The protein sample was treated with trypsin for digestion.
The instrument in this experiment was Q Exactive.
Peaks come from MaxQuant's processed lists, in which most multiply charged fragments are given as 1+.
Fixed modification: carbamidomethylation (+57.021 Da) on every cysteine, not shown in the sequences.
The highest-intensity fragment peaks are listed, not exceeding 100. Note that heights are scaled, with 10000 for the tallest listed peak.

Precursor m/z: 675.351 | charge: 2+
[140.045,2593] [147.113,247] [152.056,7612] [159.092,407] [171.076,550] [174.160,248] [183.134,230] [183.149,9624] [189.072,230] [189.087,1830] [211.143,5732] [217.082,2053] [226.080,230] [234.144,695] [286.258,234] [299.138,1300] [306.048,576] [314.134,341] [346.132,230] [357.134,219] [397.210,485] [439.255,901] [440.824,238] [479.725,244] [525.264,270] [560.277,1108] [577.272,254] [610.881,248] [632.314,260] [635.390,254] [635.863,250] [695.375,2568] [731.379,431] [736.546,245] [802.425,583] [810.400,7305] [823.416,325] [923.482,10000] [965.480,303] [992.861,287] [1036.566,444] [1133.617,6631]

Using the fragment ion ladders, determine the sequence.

The precursor, m/z 675.351 with charge state 2+, has neutral mass 1348.687 Da.

y series, reading in from the C-terminus, initial value water plus a proton (19.018):
y1 147.113: +128.095 = K
y2 234.144: +87.031 = S
y3 397.210: +163.066 = Y
y4 525.264: +128.054 = Q
y6 695.375: +170.111 = a gap (could be A + V, or G + L/I, in either order)
y7 810.400: +115.025 = perhaps D
y8 923.482: +113.082 = L/I
y9 1036.566: +113.084 = L/I
y10 1133.617: +97.051 = P
Taking the last y ion from MH+ leaves 216.08 = a gap (could be D + T, or E + S, in either order)

The b-ion series, read from the N-terminus, with a start of 1.007 (one proton):
b2 217.082: +216.075 = a gap (could be D + T, or E + S, in either order)
b3 314.134: +97.052 = P

Combined: [gap 216.075]PLL[gap 115.025][gap 170.111]QYSK. These steps give only the mass of each gap. L is written for L/I.

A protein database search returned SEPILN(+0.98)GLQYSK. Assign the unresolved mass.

- SE: calculated 216.075, observed 216.075
- N(+0.98): calculated 115.027, observed 115.025
- GL: calculated 170.106, observed 170.111
Total: 1348.687 Da calculated, 1348.687 Da from the precursor.

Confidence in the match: 0.99
Peak assignments:
- 147.11: y1
- 234.14: y2
- 397.21: y3
- 525.26: y4
- 695.38: y6
- 810.40: y7
- 923.48: y8
- 1036.57: y9
- 1133.62: y10
- 217.08: b2
- 314.13: b3
- 189.09: a2
- 183.15: PI-CO internal
- 211.14: PI internal
- 439.26: PILN(+0.98) internal